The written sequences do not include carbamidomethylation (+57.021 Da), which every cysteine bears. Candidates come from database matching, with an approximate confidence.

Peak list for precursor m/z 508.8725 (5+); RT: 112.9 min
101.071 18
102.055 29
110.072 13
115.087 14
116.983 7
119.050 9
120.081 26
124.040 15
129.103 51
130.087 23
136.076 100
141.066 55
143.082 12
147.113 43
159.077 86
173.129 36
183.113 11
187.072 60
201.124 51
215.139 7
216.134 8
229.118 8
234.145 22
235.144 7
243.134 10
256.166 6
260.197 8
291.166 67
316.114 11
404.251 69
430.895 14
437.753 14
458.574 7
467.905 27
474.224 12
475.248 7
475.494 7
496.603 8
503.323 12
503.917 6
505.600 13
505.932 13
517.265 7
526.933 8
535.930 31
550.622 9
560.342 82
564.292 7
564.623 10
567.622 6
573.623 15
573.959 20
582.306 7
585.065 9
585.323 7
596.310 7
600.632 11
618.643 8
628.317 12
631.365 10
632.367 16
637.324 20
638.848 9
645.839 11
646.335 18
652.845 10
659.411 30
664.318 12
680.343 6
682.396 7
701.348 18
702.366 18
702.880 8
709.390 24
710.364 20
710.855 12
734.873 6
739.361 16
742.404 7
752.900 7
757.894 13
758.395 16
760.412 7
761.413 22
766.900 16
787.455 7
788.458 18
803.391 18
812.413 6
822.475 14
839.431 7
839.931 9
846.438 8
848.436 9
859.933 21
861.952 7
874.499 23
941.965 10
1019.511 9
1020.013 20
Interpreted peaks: 101.071 is imm. Q | 102.055 is imm. E | 110.072 is imm. H | 129.103 is y1-H2O | 130.087 is y1-NH3 | 136.076 is imm. Y | 147.113 is y1 | 159.077 is a2 | 187.072 is b2 | 201.124 is int EV-CO | 216.134 is y2-H2O | 229.118 is int EV | 234.145 is y2 | 256.166 is int VGV | 291.166 is y3 | 316.114 is b3 | 404.251 is y4 | 503.323 is y5 | 535.930 is b14³⁺ | 560.342 is y6 | 573.623 is b15³⁺ | 573.959 is b15³⁺ iso1 | 659.411 is y7 | 709.390 is y19³⁺ | 739.361 is b13²⁺ | 742.404 is y20³⁺ | 803.391 is b14²⁺ | 822.475 is y8 | 859.933 is b15²⁺ | 1019.511 is b18²⁺ | 1020.013 is b18²⁺ iso1
Possible peptides:
  GEEVDVARAERQHQLYVGVLGSK: 99%
Modified residues: none
Precursor mass error: +4.6 ppm
Backbone bonds with an ion: 13 of 22
Protein match: N(G),N(G)-dimethylarginine dimethylaminohydrolase 1 (DDAH1, O94760)
Residues: 35-57
Protein's organism: Homo sapiens
Observed mass: 2539.326 Da

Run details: The sample was sourced from Homo sapiens. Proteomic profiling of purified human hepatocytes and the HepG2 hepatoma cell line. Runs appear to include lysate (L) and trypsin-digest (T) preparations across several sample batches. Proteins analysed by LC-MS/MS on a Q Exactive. Sample conditions: method: Q Exactive, LC-MS/MS. The protein sample was treated with trypsin for digestion. Peptides were fragmented with HCD.